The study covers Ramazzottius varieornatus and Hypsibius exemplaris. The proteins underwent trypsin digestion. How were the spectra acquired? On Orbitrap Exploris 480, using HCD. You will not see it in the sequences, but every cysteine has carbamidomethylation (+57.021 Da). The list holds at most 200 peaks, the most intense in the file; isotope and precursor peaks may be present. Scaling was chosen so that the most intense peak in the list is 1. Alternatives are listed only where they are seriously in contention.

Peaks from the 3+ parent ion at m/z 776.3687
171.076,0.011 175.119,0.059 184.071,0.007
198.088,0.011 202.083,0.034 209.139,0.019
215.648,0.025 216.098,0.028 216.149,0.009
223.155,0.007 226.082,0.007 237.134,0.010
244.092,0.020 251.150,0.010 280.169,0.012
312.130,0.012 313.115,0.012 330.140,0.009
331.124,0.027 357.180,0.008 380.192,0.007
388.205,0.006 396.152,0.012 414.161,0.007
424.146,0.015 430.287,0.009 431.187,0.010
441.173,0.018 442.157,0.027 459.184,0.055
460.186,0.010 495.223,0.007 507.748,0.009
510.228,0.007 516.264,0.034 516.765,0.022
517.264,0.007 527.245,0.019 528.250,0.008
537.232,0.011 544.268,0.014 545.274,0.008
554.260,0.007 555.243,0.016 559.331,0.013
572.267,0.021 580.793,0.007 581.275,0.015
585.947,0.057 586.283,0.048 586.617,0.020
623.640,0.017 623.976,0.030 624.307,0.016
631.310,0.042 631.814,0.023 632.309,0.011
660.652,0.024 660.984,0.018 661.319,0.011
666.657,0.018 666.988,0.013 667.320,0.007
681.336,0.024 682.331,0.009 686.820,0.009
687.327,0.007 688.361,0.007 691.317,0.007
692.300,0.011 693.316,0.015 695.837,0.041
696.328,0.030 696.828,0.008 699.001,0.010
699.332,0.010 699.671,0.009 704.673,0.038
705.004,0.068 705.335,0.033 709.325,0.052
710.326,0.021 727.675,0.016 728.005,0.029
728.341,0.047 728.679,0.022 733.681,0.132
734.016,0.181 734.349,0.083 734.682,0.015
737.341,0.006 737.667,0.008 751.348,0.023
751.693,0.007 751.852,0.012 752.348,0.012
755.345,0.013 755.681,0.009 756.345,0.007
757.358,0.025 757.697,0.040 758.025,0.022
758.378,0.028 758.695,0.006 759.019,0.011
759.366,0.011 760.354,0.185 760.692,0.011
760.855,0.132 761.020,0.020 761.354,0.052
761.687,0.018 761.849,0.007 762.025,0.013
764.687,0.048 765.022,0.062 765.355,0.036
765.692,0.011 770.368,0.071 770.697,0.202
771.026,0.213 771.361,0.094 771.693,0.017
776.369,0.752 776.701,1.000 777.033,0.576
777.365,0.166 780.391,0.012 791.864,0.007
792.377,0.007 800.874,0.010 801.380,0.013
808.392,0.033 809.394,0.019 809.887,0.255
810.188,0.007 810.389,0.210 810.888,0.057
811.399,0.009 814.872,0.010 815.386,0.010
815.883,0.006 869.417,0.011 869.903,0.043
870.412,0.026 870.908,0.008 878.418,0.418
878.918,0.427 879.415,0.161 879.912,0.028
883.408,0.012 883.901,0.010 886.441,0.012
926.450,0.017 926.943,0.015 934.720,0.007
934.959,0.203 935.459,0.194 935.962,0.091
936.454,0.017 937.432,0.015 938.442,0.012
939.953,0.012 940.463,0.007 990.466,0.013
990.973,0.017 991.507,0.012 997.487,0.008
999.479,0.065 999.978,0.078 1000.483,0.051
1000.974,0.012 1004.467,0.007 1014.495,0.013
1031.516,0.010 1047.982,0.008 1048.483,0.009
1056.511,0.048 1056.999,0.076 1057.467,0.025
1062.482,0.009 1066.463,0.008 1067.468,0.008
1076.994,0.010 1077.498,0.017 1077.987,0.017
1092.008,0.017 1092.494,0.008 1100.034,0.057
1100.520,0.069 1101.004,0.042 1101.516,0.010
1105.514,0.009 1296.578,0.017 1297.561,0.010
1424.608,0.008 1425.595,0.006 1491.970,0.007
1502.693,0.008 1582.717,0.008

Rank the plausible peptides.
1) GASNELHVEETEQQSEEVRR 0.99

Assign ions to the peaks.
175.12 = y1; 184.07 = int SN-H2O; 198.09 = b3-H2O; 202.08 = int SN; 209.14 = int HV-CO; 215.65 = y3^2+; 216.10 = b3; 216.15 = y3^2+ 13C; 223.16 = int LH-CO; 226.08 = int NE-H2O; 237.13 = int HV; 244.09 = int NE; 251.15 = int LH; 280.17 = y4^2+; 312.13 = b4-H2O; 313.12 = b4-NH3; 330.14 = b4; 331.12 = int SNE; 380.19 = int ELH; 388.21 = y6^2+; 430.29 = y3; 431.19 = a5; 441.17 = b5-H2O; 442.16 = b5-NH3; 459.18 = b5; 460.19 = b5 13C; 495.22 = int HVEE; 507.75 = y8-NH3^2+; 516.26 = y8^2+; 516.77 = y8^2+ 13C; 517.26 = y8^2+ 13C2; 544.27 = a6; 545.27 = a6 13C; 554.26 = b6-H2O; 555.24 = b6-NH3; 559.33 = y4; 572.27 = b6; 580.79 = y9^2+; 631.31 = y10^2+; 631.81 = y10^2+ 13C; 681.34 = a7; 686.82 = y11-H2O^2+; 687.33 = y11-H2O^2+ 13C; 691.32 = b7-H2O; 692.30 = b7-NH3; 695.84 = y11^2+; 704.67 = y17^3+; 705.00 = y17^3+ 13C; 705.34 = y17^3+ 13C2; 709.33 = b7; 710.33 = b7 13C; 733.68 = y18^3+; 734.02 = y18^3+ 13C; 734.35 = y18^3+ 13C2; 734.68 = y18^3+ 13C3; 751.35 = y12-H2O^2+; 751.85 = y12-H2O^2+ 13C; 752.35 = y12-H2O^2+ 13C2; 757.36 = y19^3+; 757.70 = y19^3+ 13C; 758.03 = y19^3+ 13C2; 758.38 = y6-NH3; 760.35 = y12^2+; 760.86 = y12^2+ 13C; 761.35 = y12^2+ 13C2; 761.85 = y12^2+ 13C3; 770.37 = precursor-H2O^3+; 770.70 = precursor-NH3^3+; 771.03 = precursor-NH3^3+ 13C; 771.36 = precursor-NH3^3+ 13C2; 771.69 = precursor-NH3^3+ 13C3; 776.37 = precursor^3+; 776.70 = precursor^3+ 13C; 777.03 = precursor^3+ 13C2; 777.37 = precursor^3+ 13C3; 800.87 = y13-H2O^2+; 801.38 = y13-NH3^2+; 808.39 = b8; 809.39 = b8 13C; 809.89 = y13^2+; 810.39 = y13^2+ 13C; 810.89 = y13^2+ 13C2; 869.42 = y14-H2O^2+; 869.90 = y14-NH3^2+; 870.41 = y14-NH3^2+ 13C; 870.91 = y14-NH3^2+ 13C2; 878.42 = y14^2+; 878.92 = y14^2+ 13C; 879.42 = y14^2+ 13C2; 879.91 = y14^2+ 13C3; 886.44 = y7-NH3; 926.45 = y15-NH3^2+; 934.96 = y15^2+; 935.46 = y15^2+ 13C; 935.96 = y15^2+ 13C2; 937.43 = b9; 938.44 = b9 13C; 990.47 = y16-H2O^2+; 990.97 = y16-H2O^2+ 13C; 999.48 = y16^2+; 999.98 = y16^2+ 13C; 1000.48 = y16^2+ 13C2; 1014.50 = y8-NH3; 1031.52 = y8; 1047.98 = y17-NH3^2+; 1048.48 = y17-NH3^2+ 13C; 1056.51 = y17^2+; 1076.99 = b19^2+; 1077.50 = b19^2+ 13C; 1296.58 = b12